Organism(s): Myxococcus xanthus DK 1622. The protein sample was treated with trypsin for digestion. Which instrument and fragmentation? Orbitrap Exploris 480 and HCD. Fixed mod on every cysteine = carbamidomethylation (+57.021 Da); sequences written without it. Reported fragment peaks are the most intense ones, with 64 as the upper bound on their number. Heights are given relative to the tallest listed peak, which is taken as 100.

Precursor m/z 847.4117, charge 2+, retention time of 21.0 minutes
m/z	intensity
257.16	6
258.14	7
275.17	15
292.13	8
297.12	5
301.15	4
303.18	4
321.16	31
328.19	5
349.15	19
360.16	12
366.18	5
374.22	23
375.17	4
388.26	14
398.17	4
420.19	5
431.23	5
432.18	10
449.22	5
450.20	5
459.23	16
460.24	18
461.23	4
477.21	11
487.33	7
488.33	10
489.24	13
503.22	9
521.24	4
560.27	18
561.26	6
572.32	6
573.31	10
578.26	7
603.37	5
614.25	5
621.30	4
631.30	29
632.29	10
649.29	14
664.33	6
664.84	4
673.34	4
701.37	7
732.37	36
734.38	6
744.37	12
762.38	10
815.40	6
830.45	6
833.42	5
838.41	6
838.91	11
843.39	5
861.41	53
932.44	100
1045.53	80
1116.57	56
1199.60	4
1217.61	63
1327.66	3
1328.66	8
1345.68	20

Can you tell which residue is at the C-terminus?
R = arginine.

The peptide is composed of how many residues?
Length: 17 residues.

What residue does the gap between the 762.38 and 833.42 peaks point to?
Measured gap 71.04 versus residue mass 71.04: a match to alanine (A).

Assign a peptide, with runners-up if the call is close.
#1 GAGYQTALAETAADAQR (secure, 99%)

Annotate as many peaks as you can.
374.22,y3
489.24,y4
732.37,y7
861.41,y8
932.44,y9
1045.53,y10
1116.57,y11
1217.61,y12
1345.68,y13
673.34,y13^2+
349.15,b4
477.21,b5
578.26,b6
649.29,b7
762.38,b8
833.42,b9
843.39,y8-H2O
1199.60,y12-H2O
1327.66,y13-H2O
664.33,y13-H2O^2+
744.37,b8-H2O
815.40,b9-H2O
321.16,a4
449.22,a5
621.30,a7
734.38,a8
838.41,precursor-H2O^2+
292.13,int. YQ
301.15,int. QTA
420.19,int. AGYQ
450.20,int. GYQT
838.91,precursor-H2O^2+ isotope

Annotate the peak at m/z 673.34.
The peak at m/z 673.34 comes from y13^2+, that is, the last 13 residues (QTALAETAADAQR), charge 2+.

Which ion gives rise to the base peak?
That peak, m/z 932.44, is y9: the last 9 residues (AETAADAQR), charge 1+.

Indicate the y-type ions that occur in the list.
y3, y4, y7, y8, y9, y10, y11, y12 and y13.

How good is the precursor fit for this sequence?
That is an error of +1.3 ppm, since the calculated m/z is 847.4106.